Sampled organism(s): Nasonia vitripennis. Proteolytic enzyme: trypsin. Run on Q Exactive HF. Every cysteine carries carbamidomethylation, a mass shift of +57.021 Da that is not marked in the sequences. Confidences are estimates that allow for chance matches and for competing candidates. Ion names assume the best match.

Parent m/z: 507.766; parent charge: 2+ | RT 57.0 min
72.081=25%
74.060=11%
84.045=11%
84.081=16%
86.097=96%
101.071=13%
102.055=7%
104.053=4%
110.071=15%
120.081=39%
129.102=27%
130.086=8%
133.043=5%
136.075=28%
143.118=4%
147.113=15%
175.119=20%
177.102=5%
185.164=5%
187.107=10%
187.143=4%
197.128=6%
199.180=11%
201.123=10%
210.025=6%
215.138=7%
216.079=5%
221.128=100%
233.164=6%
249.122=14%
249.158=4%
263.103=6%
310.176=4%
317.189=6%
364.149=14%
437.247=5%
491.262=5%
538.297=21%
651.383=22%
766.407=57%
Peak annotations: {"y(1)": 175.119, "y(3)": 437.247, "y(4)": 538.297, "y(5)": 651.383, "y(6)": 766.407, "b(2)": 249.122, "b(3)": 364.149, "y(5)-H2O(2+)": 317.189, "a(1)": 74.060, "a(2)": 221.128, "internal-IT-CO": 187.143, "internal-IT-H2O": 197.128, "internal-IT": 215.138, "internal-FD": 263.103, "imm(V)": 72.081, "imm(L/I)": 86.097, "imm(F)": 120.081, "imm(Y)": 136.075}
Putative peptide: TFDITYVR
Posterior probability: 99%
Monoisotopic mass: 1013.5182 Da | Intensity explained: 71% | Bond coverage: 5 of 7 | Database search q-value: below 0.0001 | Source protein: Laminin subunit gamma-1 (A0A7M7G9M7) | Location: 136-143 | Species: Nasonia vitripennis | Precursor neutral mass: 1013.517 Da | Order not shown by the fragments: T1-F2, Y6-V7